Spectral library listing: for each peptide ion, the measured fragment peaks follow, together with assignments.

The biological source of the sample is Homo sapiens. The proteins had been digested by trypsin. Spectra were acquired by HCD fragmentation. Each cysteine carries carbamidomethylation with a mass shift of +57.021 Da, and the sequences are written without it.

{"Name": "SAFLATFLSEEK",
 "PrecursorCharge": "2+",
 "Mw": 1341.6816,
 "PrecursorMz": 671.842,
 "peak_list": {"120.080": [1.00, "imm. F"],"129.101": [0.06, "y1-H2O"],"131.081": [0.11, "a2"],"159.075": [0.10, "b2"],"199.335": 0.04,"233.163": [0.31, "internal FL-CO"],"240.132": 0.05,"258.143": [0.10, "y2-H2O"],"261.121": 0.23,"261.158": [0.08, "internal FL"],"276.154": [0.07, "y2"],"306.142": [0.48, "b3"],"346.121": [0.07, "internal SEE"],"363.946": 0.05,"384.998": 0.04,"387.184": [0.09, "y3-H2O"],"391.810": 0.05,"401.213": [0.08, "b4-H2O"],"429.593": 0.09,"433.238": [0.05, "internal FLAT"],"469.508": 0.05,"474.215": [0.05, "y4-H2O"],"492.226": [0.31, "y4"],"605.313": [0.22, "y5"],"613.022": 0.05,"653.580": 0.05,"752.374": [0.19, "y6"],"853.429": [0.36, "y7"],"906.441": [0.07, "y8-H2O"],"907.457": 0.08,"924.459": [0.54, "y8"],"1037.543": [0.19, "y9"],"1130.232": 0.07}}
ID confidence: near certain, 99%

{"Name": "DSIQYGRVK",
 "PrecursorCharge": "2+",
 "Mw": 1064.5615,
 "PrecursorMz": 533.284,
 "peak_list": {"101.071": [0.15, "imm. Q"],"102.056": 0.02,"110.071": 0.04,"112.088": [0.02, "imm. R-NH3"],"115.050": 0.03,"115.087": 0.03,"120.081": 0.04,"122.082": 0.02,"129.102": [0.15, "y1-H2O"],"130.050": 0.06,"130.086": [0.09, "y1-NH3"],"131.118": 0.05,"136.076": [0.10, "imm. Y"],"147.113": [0.13, "y1"],"156.077": 0.02,"157.061": 0.03,"157.098": 0.02,"172.109": 0.02,"173.128": [0.12, "internal SI-CO"],"175.071": [0.18, "a2"],"184.072": 0.02,"185.055": [0.04, "b2-H2O"],"185.093": 0.01,"185.165": 0.04,"197.103": 0.03,"201.123": [0.04, "internal SI"],"202.084": 0.02,"203.066": [0.22, "b2"],"203.102": 0.01,"204.134": 0.01,"207.062": 0.02,"213.161": 0.02,"225.124": 0.02,"231.097": 0.01,"242.150": [0.14, "internal IQ"],"244.165": 0.03,"245.131": 0.01,"246.181": [0.04, "y2"],"247.107": 0.03,"250.119": 0.02,"264.135": [0.02, "internal QY-CO"],"270.144": 0.10,"272.173": 0.01,"288.155": [0.03, "a3"],"292.130": [0.01, "internal QY"],"298.139": [0.31, "b3-H2O"],"316.150": [0.09, "b3"],"318.678": 0.02,"329.181": [0.02, "internal SIQ"],"331.209": 0.05,"333.177": 0.05,"360.167": 0.02,"366.711": 0.16,"367.204": [0.28, "y6-NH3++"],"375.716": [0.10, "y6++"],"377.192": [0.05, "internal YGR"],"402.286": [0.02, "y3"],"414.739": 0.05,"426.202": [0.02, "b4-H2O"],"432.258": [0.14, "y7++"],"441.294": [0.03, "y4-H2O"],"442.277": [0.04, "y4-NH3"],"444.210": [0.05, "b4"],"459.303": [0.41, "y4"],"467.261": [0.02, "y8-NH3++"],"475.774": [0.08, "y8++"],"488.223": 0.03,"494.272": 0.10,"499.291": 0.03,"505.252": [0.03, "internal QYGR"],"515.771": 0.02,"524.284": [0.06, "precursor-H2O++"],"524.779": [0.06, "precursor-NH3++"],"587.292": 0.02,"604.347": 0.03,"605.345": [0.07, "y5-NH3"],"606.335": 0.02,"622.367": [0.96, "y5"],"664.308": 0.02,"665.307": 0.03,"715.388": 0.04,"716.377": 0.07,"732.414": 0.10,"733.399": [0.38, "y6-NH3"],"750.424": [1.00, "y6"],"761.392": 0.02,"780.376": 0.03,"820.396": [0.06, "b7"],"828.466": 0.02,"846.482": [0.02, "y7-NH3"],"852.379": 0.02,"863.510": [0.14, "y7"],"891.468": [0.03, "a8"],"919.466": [0.04, "b8"],"946.430": 0.01}}
ID confidence: very likely, 90%

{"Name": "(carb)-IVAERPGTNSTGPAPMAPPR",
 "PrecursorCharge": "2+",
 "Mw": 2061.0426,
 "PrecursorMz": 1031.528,
 "peak_list": {"149.990": 0.02,"157.097": [0.10, "b1"],"175.119": [0.09, "y1"],"199.765": 0.01,"201.087": [0.03, "internal AE"],"212.140": 0.07,"226.119": [0.02, "internal GPA"],"229.102": [0.03, "internal PM"],"229.122": 0.02,"255.144": [0.03, "y2-NH3"],"256.165": [0.12, "b2"],"269.124": 0.03,"284.013": 0.02,"287.191": 0.02,"309.193": [0.04, "b3-H2O"],"327.204": [0.11, "b3"],"340.164": 0.03,"352.198": [0.30, "y3-NH3"],"369.224": [0.17, "y3"],"427.465": 0.02,"440.265": [0.04, "y4"],"601.583": 0.02,"612.344": [0.15, "b5"],"668.357": [0.09, "y6"],"725.865": [0.02, "y15++"],"726.360": 0.05,"730.785": 0.02,"740.340": 0.02,"795.406": [0.03, "y16-NH3++"],"795.898": 0.03,"803.914": [0.18, "y16++"],"859.974": 0.02,"893.461": [0.04, "y9"],"967.487": 0.13,"982.476": 0.02,"988.526": 0.02,"994.516": [0.03, "y10"],"1001.501": 0.10,"1009.526": 0.04,"1010.028": 0.62,"1010.526": 1.00,"1014.023": 0.03,"1015.010": 0.04,"1023.019": [0.75, "precursor-NH3++"],"1033.518": 0.18,"1081.547": [0.03, "y11"],"1226.607": [0.03, "b12"],"1350.653": 0.03,"1353.619": 0.02,"1377.667": [0.02, "b14-NH3"],"1394.699": [0.04, "b14"],"1395.699": 0.08,"1396.732": 0.03,"1450.709": [0.34, "y15"],"1622.824": [0.03, "b16"],"1650.835": 0.07,"1667.855": 0.03,"1677.800": 0.03,"1693.833": [0.08, "b17"],"1694.828": [0.13, "b17 isotope"]}}
ID confidence: near certain, 99%